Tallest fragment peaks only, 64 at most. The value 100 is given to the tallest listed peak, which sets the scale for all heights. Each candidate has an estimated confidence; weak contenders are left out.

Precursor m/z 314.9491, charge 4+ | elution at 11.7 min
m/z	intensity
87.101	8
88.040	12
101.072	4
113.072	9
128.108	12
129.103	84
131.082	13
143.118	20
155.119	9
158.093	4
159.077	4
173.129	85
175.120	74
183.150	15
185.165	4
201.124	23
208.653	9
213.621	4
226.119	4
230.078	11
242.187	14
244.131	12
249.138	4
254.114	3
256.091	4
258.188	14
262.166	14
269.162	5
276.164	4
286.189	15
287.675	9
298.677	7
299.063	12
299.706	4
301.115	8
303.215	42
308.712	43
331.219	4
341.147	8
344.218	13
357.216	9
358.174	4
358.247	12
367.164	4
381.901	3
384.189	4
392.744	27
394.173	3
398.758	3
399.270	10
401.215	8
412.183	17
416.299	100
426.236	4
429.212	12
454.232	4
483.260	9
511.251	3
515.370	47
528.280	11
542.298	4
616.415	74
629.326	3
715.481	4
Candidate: LKDNAVTVIKR - 99%
Mods: none; Formula: C55H101N17O16; Theoretical neutral mass: 1255.7612 Da; Error: +4.8 ppm; Share of listed intensity explained: 64%; Bonds covered: 9 of 10; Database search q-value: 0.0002; Protein: PH domain-containing protein DDB_G0275795 (DDB_G0275795, Q1ZXL0); Species: Dictyostelium discoideum; Observed mass: 1255.767 Da
Peak labels: 416.299 is y(3)+, 173.129 is int(VT-CO), 616.415 is y(5)+, 175.120 is y(1)+, 515.370 is y(4)+, 308.712 is y(5)++, 303.215 is y(2)+, 201.124 is int(VT), 286.189 is y(2)-NH3+, 258.188 is y(4)++, 242.187 is b(2)+, 244.131 is int(KD), 88.040 is Imm-D, 429.212 is int(KDNA), 358.247 is y(6)++, 230.078 is int(DN), 399.270 is y(3)-NH3+, 208.653 is y(3)++, 357.216 is b(3)+, 301.115 is int(DNA), 715.481 is y(6)+, 454.232 is b(4)-NH3+, 358.174 is int(KDN), 299.706 is y(5)-H2O++, 542.298 is b(5)+, 158.093 is y(1)-NH3+, 381.901 is y(10)+++

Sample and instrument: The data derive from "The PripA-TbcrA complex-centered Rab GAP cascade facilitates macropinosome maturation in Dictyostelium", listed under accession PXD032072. The sample comes from Dictyostelium discoideum. The study identifies the PripA-TbcrA complex acting as a Rab GAP cascade during macropinosome maturation in Dictyostelium. Proteins bound to PripA-GFP were pulled down with anti-GFP beads, separated by SDS-PAGE, and each lane was cut into three slices for LC-MS/MS. Cleavage enzyme: trypsin. Setup: Q Exactive, HCD.